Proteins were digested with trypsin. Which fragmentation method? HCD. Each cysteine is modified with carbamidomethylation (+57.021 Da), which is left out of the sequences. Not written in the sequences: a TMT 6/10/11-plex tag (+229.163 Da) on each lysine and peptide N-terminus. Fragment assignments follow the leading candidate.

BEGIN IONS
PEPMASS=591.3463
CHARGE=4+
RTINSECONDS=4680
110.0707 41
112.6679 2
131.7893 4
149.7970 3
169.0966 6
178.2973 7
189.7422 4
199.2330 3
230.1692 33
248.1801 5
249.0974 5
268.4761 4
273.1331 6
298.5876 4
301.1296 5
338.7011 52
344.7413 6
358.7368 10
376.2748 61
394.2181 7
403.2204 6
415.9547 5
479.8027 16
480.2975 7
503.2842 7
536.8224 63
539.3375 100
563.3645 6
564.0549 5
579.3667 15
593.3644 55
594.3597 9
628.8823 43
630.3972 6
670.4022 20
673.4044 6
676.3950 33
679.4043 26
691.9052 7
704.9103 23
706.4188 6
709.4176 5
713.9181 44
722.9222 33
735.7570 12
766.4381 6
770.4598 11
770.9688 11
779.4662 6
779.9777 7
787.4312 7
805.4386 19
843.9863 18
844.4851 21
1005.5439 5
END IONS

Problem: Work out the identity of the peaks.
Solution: y1 +K at 376.2748, y2 +Y at 539.3375, y3 +H at 676.3950, y3++ at 338.7011, y4 +E at 805.4386, y4++ at 403.2204, y6 +SL at 1005.5439, y6++ at 503.2842, b2++ +KE at 358.7368, b4++ +LE at 479.8027, b5++ +N at 536.8224, b6++ +L at 593.3644, b7++ +A at 628.8823, b8++ +T at 679.4043, b9++ +S at 722.9222, b10++ +L at 779.4662, b11++ +E at 843.9863, y4-H2O at 787.4312, y4-H2O++ at 394.2181, b8-H2O++ at 670.4022, b9-H2O++ at 713.9181, b10-H2O++ at 770.4598, internal HY-CO at 273.1331, internal HY at 301.1296, imm. H at 110.0707, tag ion at 230.1692, b11++ iso1 at 844.4851

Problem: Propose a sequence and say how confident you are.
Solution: KELENLATSLEHYK (99%)

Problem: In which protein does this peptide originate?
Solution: KIF-binding protein (KIFBP, Q96EK5, Homo sapiens), residues 564 to 577; number of other genes with the same peptide: 1.

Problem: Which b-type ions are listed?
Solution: b2, b4, b5, b6, b7, b8, b9, b10 and b11.

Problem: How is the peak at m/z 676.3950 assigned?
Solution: What appears at m/z 676.3950 is y3, namely the last 3 residues (HYK), charge 1+.